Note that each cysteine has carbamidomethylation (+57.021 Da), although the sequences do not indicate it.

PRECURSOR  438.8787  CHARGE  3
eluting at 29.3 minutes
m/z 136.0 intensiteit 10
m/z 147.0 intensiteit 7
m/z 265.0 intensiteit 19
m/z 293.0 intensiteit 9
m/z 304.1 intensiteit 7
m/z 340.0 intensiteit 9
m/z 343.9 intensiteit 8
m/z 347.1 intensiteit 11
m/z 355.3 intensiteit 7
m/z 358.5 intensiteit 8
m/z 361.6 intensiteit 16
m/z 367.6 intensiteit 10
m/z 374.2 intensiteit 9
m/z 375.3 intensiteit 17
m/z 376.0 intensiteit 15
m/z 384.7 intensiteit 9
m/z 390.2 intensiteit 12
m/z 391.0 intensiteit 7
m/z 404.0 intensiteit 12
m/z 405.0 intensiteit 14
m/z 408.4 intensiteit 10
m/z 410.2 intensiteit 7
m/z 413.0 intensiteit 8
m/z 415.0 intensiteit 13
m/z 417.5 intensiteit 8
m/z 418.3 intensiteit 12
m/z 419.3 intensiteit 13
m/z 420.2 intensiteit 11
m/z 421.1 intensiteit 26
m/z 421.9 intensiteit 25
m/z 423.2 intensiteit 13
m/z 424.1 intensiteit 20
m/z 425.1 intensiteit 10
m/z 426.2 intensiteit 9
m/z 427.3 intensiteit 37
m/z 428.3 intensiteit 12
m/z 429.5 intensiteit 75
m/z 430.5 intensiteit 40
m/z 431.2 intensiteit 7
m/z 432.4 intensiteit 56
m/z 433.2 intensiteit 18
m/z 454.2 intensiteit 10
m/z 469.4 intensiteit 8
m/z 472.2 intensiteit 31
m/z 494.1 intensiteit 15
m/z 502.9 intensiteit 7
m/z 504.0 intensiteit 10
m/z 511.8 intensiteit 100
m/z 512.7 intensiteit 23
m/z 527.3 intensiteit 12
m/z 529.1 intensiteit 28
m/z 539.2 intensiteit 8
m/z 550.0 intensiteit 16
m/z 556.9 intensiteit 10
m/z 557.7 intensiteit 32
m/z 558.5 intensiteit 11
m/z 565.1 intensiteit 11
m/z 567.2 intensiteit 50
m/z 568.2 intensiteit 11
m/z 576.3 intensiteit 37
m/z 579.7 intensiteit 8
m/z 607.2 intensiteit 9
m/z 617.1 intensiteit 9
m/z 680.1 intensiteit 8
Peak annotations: imm(Y) = 136.0 | y1 = 147.0 | b2 = 293.0 | y3 = 347.1 | y7++ or b3-H2O = 390.2 | y8++ = 454.2 | y4 = 494.1 | y9-H2O++ = 502.9 | y9++ = 511.8 | y10++ = 576.3
Interpretation: YEDKVDAFAEK
Assignment confidence: 99%
Modified residues: none | Formula: C59H87N13O21 | Error: +0.2 ppm | Share of listed intensity explained: 20% | Bonds covered: 6 of 10 | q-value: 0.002

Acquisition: The digestion used trypsin. The peptide ions were fragmented by CID. MS2 resolution: low (0.5 m/z tolerance).